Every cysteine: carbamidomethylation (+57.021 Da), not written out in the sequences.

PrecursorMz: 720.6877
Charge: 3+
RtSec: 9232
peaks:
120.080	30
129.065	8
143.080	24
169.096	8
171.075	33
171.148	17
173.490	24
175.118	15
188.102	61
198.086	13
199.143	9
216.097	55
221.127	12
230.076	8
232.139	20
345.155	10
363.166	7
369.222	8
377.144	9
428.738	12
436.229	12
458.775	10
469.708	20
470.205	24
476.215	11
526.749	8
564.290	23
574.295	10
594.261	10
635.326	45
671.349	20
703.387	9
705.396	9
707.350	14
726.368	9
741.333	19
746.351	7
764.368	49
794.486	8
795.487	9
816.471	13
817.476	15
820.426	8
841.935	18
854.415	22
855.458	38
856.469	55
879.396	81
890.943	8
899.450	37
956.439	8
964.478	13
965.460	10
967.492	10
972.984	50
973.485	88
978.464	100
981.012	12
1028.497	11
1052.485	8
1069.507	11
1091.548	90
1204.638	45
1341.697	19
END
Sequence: NTFDNVQHIIVDEAQNFR [secure]
PTMs: none
Theoretical neutral mass: 2159.0396 Da
Matched intensity: 68%
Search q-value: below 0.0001
Order not shown by the fragments: N1-T2, N5-Q7, N16-F17
Annotated peaks:
175.12	y1
436.23	y3
564.29	y4
635.33	y5
764.37	y6
879.40	y7
978.46	y8
1091.55	y9
1204.64	y10
1341.70	y11
671.35	y11^2
841.94	y14^2
899.45	y15^2
972.98	y16^2
216.10	b2
363.17	b3
1069.51	b9
746.35	y6-H2O
726.37	y12-H2O^2
890.94	y15-NH3^2
964.48	y16-NH3^2
198.09	b2-H2O
345.16	b3-H2O
469.71	b8-H2O^2
470.21	b8-NH3^2
1052.49	b9-NH3
526.75	b9-NH3^2
188.10	a2
230.08	DN internal
377.14	FDN internal
476.22	FDNV internal
120.08	Imm-F
973.49	y16^2 13C

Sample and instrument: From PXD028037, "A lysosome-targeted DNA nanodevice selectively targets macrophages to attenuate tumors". The specimen is from Mus musculus. Digested with trypsin. MS instrument: Orbitrap Fusion Lumos | fragmentation: HCD.